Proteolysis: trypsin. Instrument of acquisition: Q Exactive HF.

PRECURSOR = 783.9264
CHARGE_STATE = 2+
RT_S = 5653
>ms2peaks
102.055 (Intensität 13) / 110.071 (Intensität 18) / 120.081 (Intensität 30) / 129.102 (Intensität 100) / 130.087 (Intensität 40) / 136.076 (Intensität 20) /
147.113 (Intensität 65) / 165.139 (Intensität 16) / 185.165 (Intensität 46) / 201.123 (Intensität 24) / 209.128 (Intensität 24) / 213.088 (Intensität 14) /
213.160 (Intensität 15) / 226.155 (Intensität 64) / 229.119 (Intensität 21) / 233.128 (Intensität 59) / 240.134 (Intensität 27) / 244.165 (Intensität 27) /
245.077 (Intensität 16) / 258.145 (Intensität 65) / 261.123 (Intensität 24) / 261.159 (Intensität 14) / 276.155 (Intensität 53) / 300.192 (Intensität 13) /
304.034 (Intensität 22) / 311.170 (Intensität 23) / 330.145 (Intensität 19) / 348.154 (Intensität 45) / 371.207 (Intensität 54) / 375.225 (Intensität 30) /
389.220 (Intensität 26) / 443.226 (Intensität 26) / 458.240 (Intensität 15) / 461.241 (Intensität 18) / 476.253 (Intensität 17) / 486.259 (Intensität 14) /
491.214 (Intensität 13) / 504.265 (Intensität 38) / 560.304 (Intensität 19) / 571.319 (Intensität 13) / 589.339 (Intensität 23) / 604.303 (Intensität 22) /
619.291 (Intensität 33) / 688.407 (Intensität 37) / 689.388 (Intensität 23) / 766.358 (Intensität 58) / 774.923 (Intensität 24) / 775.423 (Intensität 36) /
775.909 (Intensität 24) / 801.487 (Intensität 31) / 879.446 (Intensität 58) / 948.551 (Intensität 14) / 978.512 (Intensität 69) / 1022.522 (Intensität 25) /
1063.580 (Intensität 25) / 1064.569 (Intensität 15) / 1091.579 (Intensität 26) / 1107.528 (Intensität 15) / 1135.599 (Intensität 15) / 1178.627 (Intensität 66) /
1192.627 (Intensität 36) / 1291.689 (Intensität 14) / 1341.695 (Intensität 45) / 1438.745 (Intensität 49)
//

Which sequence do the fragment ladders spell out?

The precursor at m/z 783.9264 with charge 2+ has a neutral mass of 1565.838 Da.

y series read C-terminus first; origin at water plus a proton (19.018):
y1 147.113: +128.095 = K
y2 276.155: +129.042 = E
y3 375.225: +99.070 = V
y4 504.265: +129.040 = E
y5 619.291: +115.026 = D
y6 766.358: +147.067 = F
y7 879.446: +113.088 = L/I
y8 978.512: +99.066 = V
y10 1178.627: +200.115 = a gap consistent with L/I + S, or T + V
y11 1341.695: +163.068 = Y
y12 1438.745: +97.050 = P
Last y ion to whole peptide (MH+): 128.10 = K

b series, N-terminal end first, starting from the mass of a proton (1.007):
b2 226.155: +225.148 = a gap consistent with K + P
b3 389.220: +163.065 = Y
b4 476.253: +87.033 = S
b5 589.339: +113.086 = L/I
b6 688.407: +99.068 = V
b7 801.487: +113.080 = L/I
b8 948.551: +147.064 = F
b9 1063.580: +115.029 = D
b10 1192.627: +129.047 = E
b11 1291.689: +99.062 = V
Going from the last b ion to the whole peptide (MH+ minus water): 257.15 = a gap consistent with E + K, or R + T

The match is the peptide KPYSIVLFDEVEK. Its calculated mass is 1565.834 Da. The masses do not tell L from I, so that choice is not read from the ladders.

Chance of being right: 0.99
What each peak is: y1-H2O at 129.102, y8 at 978.512, y10 at 1178.627, y2-H2O at 258.145, y1 at 147.113, b2 at 226.155, int(PY-CO) at 233.128, y7 at 879.446, y6 at 766.358, b3-H2O at 371.207, y2 at 276.155, y12 at 1438.745, int(IV-CO) at 185.165, y11 at 1341.695, int(PYS) at 348.154, y1-NH3 at 130.087, y4 at 504.265, b6 at 688.407, b10 at 1192.627, parent-NH3^2+ at 775.423, y5 at 619.291, b7 at 801.487, imm(F) at 120.081, y3 at 375.225, b3 at 389.220, b9 at 1063.580, int(PY) at 261.123, parent-H2O^2+ at 774.923, int(SI) at 201.123, b2-NH3 at 209.128, b5 at 589.339, int(EV) at 229.119, imm(Y) at 136.076, int(PYS-H2O) at 330.145, int(PYSIV) at 560.304, int(PYSI) at 461.241, b4 at 476.253, int(DE) at 245.077, int(IV) at 213.160, b4-H2O at 458.240, y4-H2O at 486.259, b11 at 1291.689, b8 at 948.551, int(LF) at 261.159, int(SIV) at 300.192, b5-H2O at 571.319, imm(E) at 102.055, int(FDEV) at 491.214